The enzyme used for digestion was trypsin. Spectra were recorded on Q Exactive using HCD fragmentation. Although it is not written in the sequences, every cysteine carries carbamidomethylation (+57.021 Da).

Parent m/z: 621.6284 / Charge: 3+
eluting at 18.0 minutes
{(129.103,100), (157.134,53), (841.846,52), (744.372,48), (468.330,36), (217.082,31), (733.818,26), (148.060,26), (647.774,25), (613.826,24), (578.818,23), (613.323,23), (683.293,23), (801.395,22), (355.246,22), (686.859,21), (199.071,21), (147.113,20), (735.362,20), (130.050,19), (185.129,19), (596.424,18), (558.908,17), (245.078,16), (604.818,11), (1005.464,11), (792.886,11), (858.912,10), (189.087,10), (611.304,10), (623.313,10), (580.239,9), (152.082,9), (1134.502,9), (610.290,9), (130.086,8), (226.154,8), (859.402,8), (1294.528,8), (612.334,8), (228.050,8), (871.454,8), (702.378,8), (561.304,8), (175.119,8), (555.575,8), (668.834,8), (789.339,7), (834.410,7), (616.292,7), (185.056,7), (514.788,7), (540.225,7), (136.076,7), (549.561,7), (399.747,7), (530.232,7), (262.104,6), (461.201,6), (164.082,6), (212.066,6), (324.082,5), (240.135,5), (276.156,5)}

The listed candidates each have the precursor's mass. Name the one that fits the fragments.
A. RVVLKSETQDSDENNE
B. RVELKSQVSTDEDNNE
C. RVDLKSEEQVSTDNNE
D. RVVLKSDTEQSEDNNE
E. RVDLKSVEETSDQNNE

Which one? D, RVVLKSDTEQSEDNNE. The number of matched b and y ions is 8 for A, 6 for B, 5 for C, 11 for D and 5 for E.

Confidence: 99%
Peak assignments: 744.37 -> b13 2+, 468.33 -> b4, 148.06 -> y1, 613.83 -> b11-NH3 2+, 578.82 -> b10 2+, 613.32 -> b11-H2O 2+, 801.40 -> b14 2+, 355.25 -> b3, 686.86 -> b12 2+, 735.36 -> b13-H2O 2+, 130.05 -> y1-H2O, 596.42 -> b5, 245.08 -> y2-NH3, 792.89 -> b14-NH3 2+, 226.15 -> b4-NH3 2+, 514.79 -> b9 2+, 399.75 -> b7 2+, 262.10 -> y2